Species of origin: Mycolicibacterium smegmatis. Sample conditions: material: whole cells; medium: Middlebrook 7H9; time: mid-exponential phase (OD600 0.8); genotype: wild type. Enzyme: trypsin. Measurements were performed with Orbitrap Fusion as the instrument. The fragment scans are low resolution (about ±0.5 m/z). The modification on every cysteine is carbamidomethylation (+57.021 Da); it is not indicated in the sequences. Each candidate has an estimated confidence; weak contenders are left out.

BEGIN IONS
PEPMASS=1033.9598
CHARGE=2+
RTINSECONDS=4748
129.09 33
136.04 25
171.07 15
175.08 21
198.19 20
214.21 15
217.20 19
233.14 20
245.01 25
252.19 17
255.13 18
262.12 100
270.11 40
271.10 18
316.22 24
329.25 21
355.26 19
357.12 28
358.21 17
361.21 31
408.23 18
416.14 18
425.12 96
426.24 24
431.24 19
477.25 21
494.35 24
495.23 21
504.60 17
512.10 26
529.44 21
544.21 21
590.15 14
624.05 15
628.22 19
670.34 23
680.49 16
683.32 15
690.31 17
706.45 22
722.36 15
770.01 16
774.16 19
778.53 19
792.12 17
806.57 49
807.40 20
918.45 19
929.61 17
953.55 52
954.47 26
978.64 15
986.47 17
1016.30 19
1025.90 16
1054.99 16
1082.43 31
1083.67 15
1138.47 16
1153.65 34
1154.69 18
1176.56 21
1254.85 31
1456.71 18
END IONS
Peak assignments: y1 +R 175.08; y3 +GP 329.25; y4 +S 416.14; y5 +L 529.44; y8 +GGY 806.57; y9 +F 953.55; y9++ 477.25; y10 +E 1082.43; y11 +A 1153.65; y12 +T 1254.85; y14 +SD 1456.71; y15++ +V 778.53; b2 +M[Oxidation]N 262.12; b3 +Y 425.12; b4 +S 512.10; y2-NH3 255.13; b2-NH3 245.01; b3-NH3 408.23; b4-H2O 494.35; b6-H2O 680.49; a6 670.34; Imm-Y 136.04; b3 isotope 426.24; y8 isotope 807.40; y9 isotope 954.47; y11 isotope 1154.69
Potential peptides: {"M[Oxidation]NYSVSDTAEFGGYLSGPR": "near certain, 99%"}
PTMs: oxidation on M1; Theoretical neutral mass: 2065.9051 Da; Share of listed intensity explained: 52%; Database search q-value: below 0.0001; From protein: Ketol-acid reductoisomerase (NADP(+)) (ilvC, A0QUX8); Location: 248-266; Protein's organism: Mycolicibacterium smegmatis; Stretches of unproven order: M1-N2, S6-D7, G12-Y14, G17-P18